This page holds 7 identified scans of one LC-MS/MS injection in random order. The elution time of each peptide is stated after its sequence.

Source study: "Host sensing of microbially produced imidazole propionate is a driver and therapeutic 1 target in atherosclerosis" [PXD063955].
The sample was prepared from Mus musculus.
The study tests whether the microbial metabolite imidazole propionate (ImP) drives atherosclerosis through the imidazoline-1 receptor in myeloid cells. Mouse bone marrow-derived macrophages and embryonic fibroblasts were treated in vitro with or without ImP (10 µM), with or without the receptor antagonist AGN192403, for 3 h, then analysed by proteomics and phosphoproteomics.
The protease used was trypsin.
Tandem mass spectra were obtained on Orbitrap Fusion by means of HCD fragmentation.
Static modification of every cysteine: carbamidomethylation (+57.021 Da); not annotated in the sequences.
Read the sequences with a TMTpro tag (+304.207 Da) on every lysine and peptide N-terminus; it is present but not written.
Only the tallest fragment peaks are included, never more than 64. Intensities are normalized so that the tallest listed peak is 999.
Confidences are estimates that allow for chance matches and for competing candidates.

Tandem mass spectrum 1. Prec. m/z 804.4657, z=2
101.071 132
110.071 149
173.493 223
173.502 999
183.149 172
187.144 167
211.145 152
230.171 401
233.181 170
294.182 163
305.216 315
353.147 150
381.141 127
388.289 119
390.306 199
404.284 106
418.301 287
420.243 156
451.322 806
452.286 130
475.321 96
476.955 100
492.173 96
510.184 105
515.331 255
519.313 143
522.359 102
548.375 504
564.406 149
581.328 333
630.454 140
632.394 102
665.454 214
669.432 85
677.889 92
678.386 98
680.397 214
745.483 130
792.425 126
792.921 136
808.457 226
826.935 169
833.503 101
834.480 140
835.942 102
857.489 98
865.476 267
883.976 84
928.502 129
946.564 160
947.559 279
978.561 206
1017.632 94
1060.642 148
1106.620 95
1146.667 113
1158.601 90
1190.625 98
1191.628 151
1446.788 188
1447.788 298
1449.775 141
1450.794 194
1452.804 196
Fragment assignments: y1 = 451.32, y2 = 522.36, y3 = 669.43, y5 = 857.49, y8 = 1190.63, b1 = 418.30, b2 = 475.32, b5 = 808.46, a1 = 390.31, tag ion = 305.22
Peptide: IGFEGMFAK
Certainty: 0.90
Recorded at 250.0 min

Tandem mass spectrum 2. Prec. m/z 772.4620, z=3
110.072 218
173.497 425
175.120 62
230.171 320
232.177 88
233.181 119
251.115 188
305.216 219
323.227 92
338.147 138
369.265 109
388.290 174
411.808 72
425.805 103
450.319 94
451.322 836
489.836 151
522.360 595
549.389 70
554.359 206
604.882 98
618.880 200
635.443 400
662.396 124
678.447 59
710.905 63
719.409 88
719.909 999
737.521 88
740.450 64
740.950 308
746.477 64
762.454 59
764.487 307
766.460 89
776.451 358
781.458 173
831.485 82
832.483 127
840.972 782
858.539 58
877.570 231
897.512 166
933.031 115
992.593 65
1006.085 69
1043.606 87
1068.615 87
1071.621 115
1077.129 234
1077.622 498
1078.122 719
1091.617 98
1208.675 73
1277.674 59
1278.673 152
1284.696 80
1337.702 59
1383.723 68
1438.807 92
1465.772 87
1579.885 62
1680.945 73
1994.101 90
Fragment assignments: y1 = 451.32, y2 = 522.36, y3 = 635.44, y4 = 764.49, y5 = 877.57, y6 = 992.59, y8 = 1208.68, y10 = 1465.77, b1 = 737.52, b1^2 = 369.27, b2^2 = 425.81, b3^2 = 489.84, b4^2 = 554.36, b5^2 = 618.88, b6^2 = 662.40, b7 = 1438.81, b7^2 = 719.91, b8^2 = 776.45, b9 = 1680.95, b9^2 = 840.97, b10^2 = 897.51, b11^2 = 933.03, y4-18 = 746.48, b7-18^2 = 710.91, precursor-18^3 = 766.46, tag ion = 305.22
Peptide: KLQEESDLELAK
Certainty: 0.99
Recorded at 144.3 min

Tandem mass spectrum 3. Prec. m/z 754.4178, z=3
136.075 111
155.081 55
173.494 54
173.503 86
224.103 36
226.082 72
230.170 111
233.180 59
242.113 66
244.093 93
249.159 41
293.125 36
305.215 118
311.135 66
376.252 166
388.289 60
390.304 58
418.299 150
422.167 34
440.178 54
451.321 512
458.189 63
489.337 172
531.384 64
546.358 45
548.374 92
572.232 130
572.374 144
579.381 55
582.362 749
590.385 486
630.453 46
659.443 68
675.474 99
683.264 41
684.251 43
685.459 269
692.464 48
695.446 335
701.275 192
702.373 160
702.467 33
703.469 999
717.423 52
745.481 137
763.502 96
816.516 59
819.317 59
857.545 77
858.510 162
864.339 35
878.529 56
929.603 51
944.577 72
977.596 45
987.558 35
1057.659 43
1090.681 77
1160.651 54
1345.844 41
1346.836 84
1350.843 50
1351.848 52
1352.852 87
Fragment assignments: y1 = 451.32, y2 = 582.36, y3 = 695.45, y4 = 858.51, y5 = 987.56, b1 = 376.25, b2 = 489.34, b3 = 590.39, b4 = 703.47, b6 = 857.55, b7 = 944.58, b9 = 1160.65, b3-18 = 572.37, b4-18 = 685.46, a4 = 675.47, PG internal = 155.08, PGS-18 internal = 224.10, EN-18 internal = 226.08, PGS internal = 242.11, EN internal = 244.09, PGSSE internal = 458.19, PGSSEN internal = 572.23, Y immonium = 136.08, tag ion = 305.22
Peptide: ALTLPGSSENEYIMK
Certainty: 0.99
Recorded at 224.6 min

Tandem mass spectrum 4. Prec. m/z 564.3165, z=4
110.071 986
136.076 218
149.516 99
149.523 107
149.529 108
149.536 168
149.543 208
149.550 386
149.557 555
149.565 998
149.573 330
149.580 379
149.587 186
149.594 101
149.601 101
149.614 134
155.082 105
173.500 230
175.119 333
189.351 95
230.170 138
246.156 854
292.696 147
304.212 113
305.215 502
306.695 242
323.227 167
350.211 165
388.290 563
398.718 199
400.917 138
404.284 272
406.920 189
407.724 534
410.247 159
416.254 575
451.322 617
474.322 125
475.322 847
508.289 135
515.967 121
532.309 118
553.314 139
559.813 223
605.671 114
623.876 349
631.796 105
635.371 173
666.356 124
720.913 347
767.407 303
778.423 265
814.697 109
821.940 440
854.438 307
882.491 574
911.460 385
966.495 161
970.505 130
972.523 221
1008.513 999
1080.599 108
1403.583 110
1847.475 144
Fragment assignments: y1 = 175.12, y4 = 508.29, y6 = 666.36, y7 = 767.41, y8 = 854.44, y9 = 911.46, y10 = 1008.51, y11^2 = 720.91, y12^2 = 778.42, y13^2 = 821.94, b1 = 404.28, b2 = 475.32, b3^2 = 306.70, b4^2 = 350.21, b5^2 = 407.72, b6^2 = 623.88, b6^3 = 416.25, b5-18^2 = 398.72, precursor-18^4 = 559.81, PG internal = 155.08, SDK internal = 635.37, H immonium = 110.07, tag ion = 305.22
Peptide: VAHSDKPGSTSAVSFR
Certainty: 0.99
Recorded at 79.7 min

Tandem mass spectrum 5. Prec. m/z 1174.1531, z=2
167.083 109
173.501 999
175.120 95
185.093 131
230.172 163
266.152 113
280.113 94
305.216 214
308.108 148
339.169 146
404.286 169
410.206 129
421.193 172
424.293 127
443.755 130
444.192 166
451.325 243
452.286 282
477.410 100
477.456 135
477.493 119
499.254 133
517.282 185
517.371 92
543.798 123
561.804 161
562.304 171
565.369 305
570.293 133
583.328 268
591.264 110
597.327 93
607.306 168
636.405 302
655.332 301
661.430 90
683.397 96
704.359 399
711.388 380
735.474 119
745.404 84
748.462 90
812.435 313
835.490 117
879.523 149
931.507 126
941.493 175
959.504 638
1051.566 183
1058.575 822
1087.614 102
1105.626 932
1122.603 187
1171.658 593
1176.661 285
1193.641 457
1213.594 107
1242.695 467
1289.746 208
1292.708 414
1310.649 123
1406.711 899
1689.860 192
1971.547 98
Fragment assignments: y1 = 451.33, y2 = 565.37, y3 = 636.41, y4 = 735.47, y6 = 879.52, y8 = 1105.63, y9 = 1176.66, y10 = 1289.75, b1 = 452.29, b2 = 583.33, b3 = 711.39, b4 = 812.44, b5 = 959.50, b6 = 1058.58, b7 = 1171.66, b8 = 1242.70, y8-18 = 1087.61, b5-18 = 941.49, a1 = 424.29, a3 = 683.40, a5 = 931.51, tag ion = 305.22
Peptide: FMQTFVLAPEGSVANK
Certainty: 0.99
Recorded at 284.2 min

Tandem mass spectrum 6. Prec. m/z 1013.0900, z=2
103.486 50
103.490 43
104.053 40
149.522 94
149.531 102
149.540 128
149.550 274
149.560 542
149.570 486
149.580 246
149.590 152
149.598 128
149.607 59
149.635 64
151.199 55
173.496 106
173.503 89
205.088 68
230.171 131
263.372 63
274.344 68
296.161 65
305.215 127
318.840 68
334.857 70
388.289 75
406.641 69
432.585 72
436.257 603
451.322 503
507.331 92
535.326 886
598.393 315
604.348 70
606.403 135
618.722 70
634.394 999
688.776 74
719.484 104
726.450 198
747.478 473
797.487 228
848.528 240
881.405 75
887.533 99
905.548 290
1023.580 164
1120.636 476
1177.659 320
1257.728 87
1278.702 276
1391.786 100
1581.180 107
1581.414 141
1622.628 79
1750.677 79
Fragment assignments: y1 = 451.32, y2 = 598.39, y3 = 726.45, y4 = 797.49, y6 = 1023.58, y7 = 1120.64, y8 = 1177.66, y9 = 1278.70, y10 = 1391.79, b1 = 436.26, b2 = 535.33, b3 = 634.39, b4 = 747.48, b5 = 848.53, b6 = 905.55, b6-18 = 887.53, a2 = 507.33, a3 = 606.40, a4 = 719.48, M immonium = 104.05, tag ion = 305.22
Peptide: MVVITGPPEAQFK
Certainty: 0.99
Recorded at 229.4 min

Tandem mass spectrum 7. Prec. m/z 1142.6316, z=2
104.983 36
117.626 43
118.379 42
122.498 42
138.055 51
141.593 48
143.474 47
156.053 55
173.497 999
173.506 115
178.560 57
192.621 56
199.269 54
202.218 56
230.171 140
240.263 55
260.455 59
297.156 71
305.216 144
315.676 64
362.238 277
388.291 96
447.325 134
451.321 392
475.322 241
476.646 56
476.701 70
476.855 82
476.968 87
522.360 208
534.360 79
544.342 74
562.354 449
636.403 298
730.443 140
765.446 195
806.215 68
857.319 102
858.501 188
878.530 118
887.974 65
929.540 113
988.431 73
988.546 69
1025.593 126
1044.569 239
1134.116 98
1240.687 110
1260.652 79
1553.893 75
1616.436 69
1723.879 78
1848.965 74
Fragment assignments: y1 = 451.32, y2 = 522.36, y3 = 636.40, y4 = 765.45, y5 = 878.53, y6 = 1025.59, y8 = 1240.69, b1 = 362.24, b2 = 475.32, b3 = 562.35, b5 = 730.44, b6 = 858.50, b7 = 929.54, b8 = 1044.57, b3-18 = 544.34, a2 = 447.33, a3 = 534.36, precursor-17^2 = 1134.12, PAQ internal = 297.16, tag ion = 305.22
Peptide: GLSPAQADSQFLENAK
Certainty: 0.99
Recorded at 179.7 min